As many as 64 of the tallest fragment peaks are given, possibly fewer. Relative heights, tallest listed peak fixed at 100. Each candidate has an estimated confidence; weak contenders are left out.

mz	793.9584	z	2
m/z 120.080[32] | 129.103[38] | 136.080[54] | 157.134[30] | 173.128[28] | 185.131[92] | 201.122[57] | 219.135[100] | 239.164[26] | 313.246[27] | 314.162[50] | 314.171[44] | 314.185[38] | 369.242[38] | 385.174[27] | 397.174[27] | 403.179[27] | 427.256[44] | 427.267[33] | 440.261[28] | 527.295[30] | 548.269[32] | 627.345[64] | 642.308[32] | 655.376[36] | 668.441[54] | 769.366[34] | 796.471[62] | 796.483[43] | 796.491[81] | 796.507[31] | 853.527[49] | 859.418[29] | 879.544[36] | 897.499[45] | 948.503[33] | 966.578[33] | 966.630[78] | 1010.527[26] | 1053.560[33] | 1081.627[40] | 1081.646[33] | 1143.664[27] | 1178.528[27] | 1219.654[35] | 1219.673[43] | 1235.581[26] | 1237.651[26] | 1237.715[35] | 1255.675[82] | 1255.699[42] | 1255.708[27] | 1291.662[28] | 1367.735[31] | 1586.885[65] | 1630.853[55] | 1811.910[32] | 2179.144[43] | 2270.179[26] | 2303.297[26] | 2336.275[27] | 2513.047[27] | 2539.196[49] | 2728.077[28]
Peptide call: IAEIKIQGLDSSLSL - 99%
Formula: C70H123N17O24; Monoisotopic mass: 1585.8927 Da; Precursor error: +6.0 ppm; Share of listed intensity explained: 27%; Cleavages seen: 9 of 14; Protein: Intermembrane lipid transfer protein VPS13C (VPS13C, Q709C8); Order not fixed by the main ion series: I1-A2, K5-I6, L9-D10, S14-L15
Fragment annotation:
m/z 120.080[32] = none | 129.103[38] = none | 136.080[54] = none | 157.134[30] = a(2) | 173.128[28] = none | 185.131[92] = b(2) | 201.122[57] = y(2)-H2O | 219.135[100] = y(2) | 239.164[26] = none | 313.246[27] = none | 314.162[50] = none | 314.171[44] = b(3) | 314.185[38] = none | 369.242[38] = none | 385.174[27] = none | 397.174[27] = none | 403.179[27] = none | 427.256[44] = b(4) | 427.267[33] = int KIQG | 440.261[28] = none | 527.295[30] = none | 548.269[32] = none | 627.345[64] = none | 642.308[32] = none | 655.376[36] = none | 668.441[54] = b(6) | 769.366[34] = none | 796.471[62] = none | 796.483[43] = none | 796.491[81] = b(7) | 796.507[31] = none | 853.527[49] = b(8) | 859.418[29] = none | 879.544[36] = none | 897.499[45] = none | 948.503[33] = none | 966.578[33] = none | 966.630[78] = none | 1010.527[26] = none | 1053.560[33] = none | 1081.627[40] = b(10) | 1081.646[33] = none | 1143.664[27] = none | 1178.528[27] = none | 1219.654[35] = none | 1219.673[43] = none | 1235.581[26] = none | 1237.651[26] = none | 1237.715[35] = none | 1255.675[82] = none | 1255.699[42] = b(12) | 1255.708[27] = y(12)-H2O | 1291.662[28] = none | 1367.735[31] = none | 1586.885[65] = none | 1630.853[55] = none | 1811.910[32] = none | 2179.144[43] = none | 2270.179[26] = none | 2303.297[26] = none | 2336.275[27] = none | 2513.047[27] = none | 2539.196[49] = none | 2728.077[28] = none

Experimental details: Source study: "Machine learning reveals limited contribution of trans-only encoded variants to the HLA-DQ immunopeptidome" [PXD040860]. The sample derives from Homo sapiens. Recorded for this sample: run type: fraction series; strain: IHW09090; material: HLA-homozygous B lymphoblastoid cells; medium: RPMI with 15% fetal bovine serum and sodium pyruvate; extract: HLA-DQ-bound peptides (SPVL3 antibody affinity eluate); fraction: RP-HPLC fraction 24. The peptides under study were measured in the absence of a protease digestion step. Instrument: TripleTOF 5600.